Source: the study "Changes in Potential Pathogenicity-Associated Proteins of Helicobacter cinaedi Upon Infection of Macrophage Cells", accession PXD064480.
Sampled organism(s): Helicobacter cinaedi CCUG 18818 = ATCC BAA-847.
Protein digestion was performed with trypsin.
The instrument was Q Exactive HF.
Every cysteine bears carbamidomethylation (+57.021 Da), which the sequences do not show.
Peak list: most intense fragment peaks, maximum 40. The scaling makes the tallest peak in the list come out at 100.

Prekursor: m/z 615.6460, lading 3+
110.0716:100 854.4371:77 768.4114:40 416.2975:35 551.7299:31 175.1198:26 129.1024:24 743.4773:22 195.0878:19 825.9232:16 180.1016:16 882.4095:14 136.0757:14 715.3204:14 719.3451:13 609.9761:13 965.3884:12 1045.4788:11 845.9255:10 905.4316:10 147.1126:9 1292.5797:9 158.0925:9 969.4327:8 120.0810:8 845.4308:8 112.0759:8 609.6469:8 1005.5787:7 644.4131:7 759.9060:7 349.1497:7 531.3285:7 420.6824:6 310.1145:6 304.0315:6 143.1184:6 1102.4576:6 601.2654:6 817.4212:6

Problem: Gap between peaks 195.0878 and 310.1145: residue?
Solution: The peaks are 115.0267 apart, matching aspartate (D) with residue mass 115.0269.

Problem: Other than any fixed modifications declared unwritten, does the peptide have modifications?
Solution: No, none to report.

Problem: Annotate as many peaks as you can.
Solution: 175.1198 (y(1) +R), 416.2975 (y(3) +KI), 531.3285 (y(4) +D), 644.4131 (y(5) +L), 743.4773 (y(6) +V), 1005.5787 (y(8) +FD), 768.4114 (y(13)^2+), 825.9232 (y(14)^2+ +D), 854.4371 (y(15)^2+ +G), 195.0878 (b(2) +HG), 310.1145 (b(3) +D), 420.6824 (b(8)^2+), 1102.4576 (b(10) +FD), 551.7299 (b(10)^2+), 601.2654 (b(11)^2+ +V), 715.3204 (b(13)^2+ +LD), 158.0925 (y(1)-NH3), 759.9060 (y(13)-NH3^2+), 817.4212 (y(14)-NH3^2+), 845.4308 (y(15)-H2O^2+), 845.9255 (y(15)-NH3^2+), 609.6469 (p-H2O^3+), 609.9761 (p-NH3^3+), 110.0716 (imm. H), 120.0810 (imm. F)

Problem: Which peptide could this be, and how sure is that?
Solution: HGDTGRSEFDVLDKIR (prob. 99%)

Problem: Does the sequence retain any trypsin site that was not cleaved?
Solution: 2, C-terminal to R6 and K14.

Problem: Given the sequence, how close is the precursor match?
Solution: Calculated m/z: 615.6465; error: -0.8 ppm.